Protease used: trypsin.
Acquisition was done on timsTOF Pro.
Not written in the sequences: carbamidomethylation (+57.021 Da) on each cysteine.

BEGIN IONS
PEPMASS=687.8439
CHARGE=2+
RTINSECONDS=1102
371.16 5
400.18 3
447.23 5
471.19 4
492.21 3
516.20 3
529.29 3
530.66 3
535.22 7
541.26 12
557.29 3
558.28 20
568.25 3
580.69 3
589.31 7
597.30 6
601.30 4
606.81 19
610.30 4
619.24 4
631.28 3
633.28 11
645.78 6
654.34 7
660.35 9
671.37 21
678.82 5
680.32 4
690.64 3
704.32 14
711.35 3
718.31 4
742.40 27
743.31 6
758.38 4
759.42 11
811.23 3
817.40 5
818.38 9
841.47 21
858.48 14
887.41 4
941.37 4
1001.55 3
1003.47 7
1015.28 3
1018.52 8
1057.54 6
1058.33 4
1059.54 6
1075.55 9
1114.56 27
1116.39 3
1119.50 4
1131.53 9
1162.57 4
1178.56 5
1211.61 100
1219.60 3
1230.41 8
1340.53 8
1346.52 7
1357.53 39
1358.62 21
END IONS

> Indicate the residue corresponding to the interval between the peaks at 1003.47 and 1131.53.
Observed 128.06, residue mass 128.06, matched to glutamine (Q).

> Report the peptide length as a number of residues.
Residue count: 13.

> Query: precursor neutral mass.
The value is 1373.673 Da, the product of (m/z − 1.00728) and 2.

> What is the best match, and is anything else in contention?
YPGSEVAIGEQPK
Confidence: 99%

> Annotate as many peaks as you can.
1211.61,y12
1114.56,y11
742.40,y7
671.37,y6
841.47,y8
558.28,y5
704.32,b7
541.26,y5-NH3
633.28,b6
1131.53,b11
654.34,y6-NH3
1003.47,b10
1057.54,y10
597.30,y12-H2O²⁺
817.40,b8
516.20,b5-H2O

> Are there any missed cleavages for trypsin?
No.

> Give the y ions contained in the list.
y5, y6, y7, y8, y10, y11 and y12.